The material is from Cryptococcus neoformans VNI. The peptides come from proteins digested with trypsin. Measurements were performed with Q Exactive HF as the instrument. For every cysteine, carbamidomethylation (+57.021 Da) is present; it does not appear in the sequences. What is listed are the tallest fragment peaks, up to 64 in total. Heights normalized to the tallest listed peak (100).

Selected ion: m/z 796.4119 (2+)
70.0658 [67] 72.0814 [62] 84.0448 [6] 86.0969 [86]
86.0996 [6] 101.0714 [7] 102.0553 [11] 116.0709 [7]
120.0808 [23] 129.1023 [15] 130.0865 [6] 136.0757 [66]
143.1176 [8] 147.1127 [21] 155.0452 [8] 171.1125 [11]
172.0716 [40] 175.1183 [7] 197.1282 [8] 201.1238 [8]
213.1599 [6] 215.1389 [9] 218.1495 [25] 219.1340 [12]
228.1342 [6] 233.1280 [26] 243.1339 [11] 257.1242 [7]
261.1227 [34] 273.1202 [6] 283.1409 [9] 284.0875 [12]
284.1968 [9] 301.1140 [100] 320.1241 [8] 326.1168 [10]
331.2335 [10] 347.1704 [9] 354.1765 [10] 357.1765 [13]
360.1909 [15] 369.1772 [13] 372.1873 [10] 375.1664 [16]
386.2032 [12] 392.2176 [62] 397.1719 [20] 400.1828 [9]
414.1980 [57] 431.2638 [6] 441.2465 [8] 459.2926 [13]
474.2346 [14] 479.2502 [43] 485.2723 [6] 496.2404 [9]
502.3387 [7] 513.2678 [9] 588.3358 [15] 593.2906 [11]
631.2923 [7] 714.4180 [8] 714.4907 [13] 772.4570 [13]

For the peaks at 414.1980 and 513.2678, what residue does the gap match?
The two peaks differ by 99.0698; this matches valine (V), residue mass 99.0684.

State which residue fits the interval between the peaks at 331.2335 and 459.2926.
The observed gap, 128.0591, agrees with the residue mass of glutamine (Q), 128.0586.

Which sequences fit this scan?
GNEIVCFAIEQIAK
Assignment confidence: 99%

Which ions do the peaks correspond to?
| m/z | ion |
|---|---|
| 72.0814 | immonium V |
| 84.0448 | immonium E-H2O |
| 86.0969 | immonium L/I |
| 101.0714 | immonium Q |
| 102.0553 | immonium E |
| 120.0808 | immonium F |
| 129.1023 | y1-H2O |
| 130.0865 | y1-NH3 |
| 147.1127 | y1 |
| 155.0452 | b2-NH3 |
| 172.0716 | b2 |
| 201.1238 | y2-NH3 |
| 213.1599 | int(IV) |
| 215.1389 | int(EI-CO) |
| 218.1495 | y2 |
| 243.1339 | int(EI) |
| 273.1202 | a3 |
| 284.0875 | b3-NH3 |
| 301.1140 | b3 |
| 331.2335 | y3 |
| 357.1765 | int(NEI) |
| 386.2032 | a4 |
| 397.1719 | b4-NH3 |
| 414.1980 | b4 |
| 459.2926 | y4 |
| 485.2723 | a5 |
| 496.2404 | b5-NH3 |
| 513.2678 | b5 |
| 588.3358 | y5 |
| 772.4570 | y7 |

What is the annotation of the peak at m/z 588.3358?
The identity of the m/z 588.3358 peak is y5: the last 5 residues (EQIAK), charge 1+.

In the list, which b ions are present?
b2, b3, b4 and b5.

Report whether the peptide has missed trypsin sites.
There are none.

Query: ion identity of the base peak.
The ion b3 accounts for m/z 301.1140: the first 3 residues (GNE), charge 1+.